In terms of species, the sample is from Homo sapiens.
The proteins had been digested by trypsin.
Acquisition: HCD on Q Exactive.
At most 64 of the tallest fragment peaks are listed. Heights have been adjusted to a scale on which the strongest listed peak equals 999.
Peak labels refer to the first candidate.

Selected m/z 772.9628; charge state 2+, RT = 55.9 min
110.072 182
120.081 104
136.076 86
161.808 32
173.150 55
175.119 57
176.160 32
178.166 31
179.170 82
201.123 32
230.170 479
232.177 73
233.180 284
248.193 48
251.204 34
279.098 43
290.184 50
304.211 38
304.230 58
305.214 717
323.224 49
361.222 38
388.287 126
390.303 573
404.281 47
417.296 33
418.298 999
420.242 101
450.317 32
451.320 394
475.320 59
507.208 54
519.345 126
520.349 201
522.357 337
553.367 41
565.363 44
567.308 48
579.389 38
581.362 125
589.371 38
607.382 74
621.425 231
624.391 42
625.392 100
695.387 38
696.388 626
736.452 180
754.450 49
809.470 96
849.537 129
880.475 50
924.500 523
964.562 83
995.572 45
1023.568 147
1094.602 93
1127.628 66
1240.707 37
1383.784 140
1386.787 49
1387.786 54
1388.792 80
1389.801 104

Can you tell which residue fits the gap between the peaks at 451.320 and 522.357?
Taking the difference yields 71.037, in agreement with alanine (A), residue mass 71.037.

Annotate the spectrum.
[(451.320, "y1 +K[+304.2071]"), (522.357, "y2 +A"), (621.425, "y3 +V"), (736.452, "y4 +D"), (849.537, "y5 +I"), (964.562, "y6 +D"), (1127.628, "y7 +Y"), (418.298, "b1 +[+304.2071]-L"), (581.362, "b2 +Y"), (696.388, "b3 +D"), (809.470, "b4 +I"), (924.500, "b5 +D"), (1023.568, "b6 +V"), (1094.602, "b7 +A"), (390.303, "a1"), (553.367, "a2"), (995.572, "a6"), (279.098, "int(YD)"), (507.208, "int(YDID)"), (136.076, "imm(Y)"), (305.214, "tag ion")]

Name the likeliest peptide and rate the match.
1. [+304.2071]-LYDIDVAK[+304.2071] (prob. 0.99)

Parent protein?
Large ribosomal subunit protein uL23 (RPL23A, P62750), residues 116 to 123.

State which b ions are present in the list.
b1, b2, b3, b4, b5, b6 and b7.

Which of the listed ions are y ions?
y1, y2, y3, y4, y5, y6 and y7.

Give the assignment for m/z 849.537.
At m/z 849.537: y5, corresponding to the last 5 residues (IDVAK), charge 1+.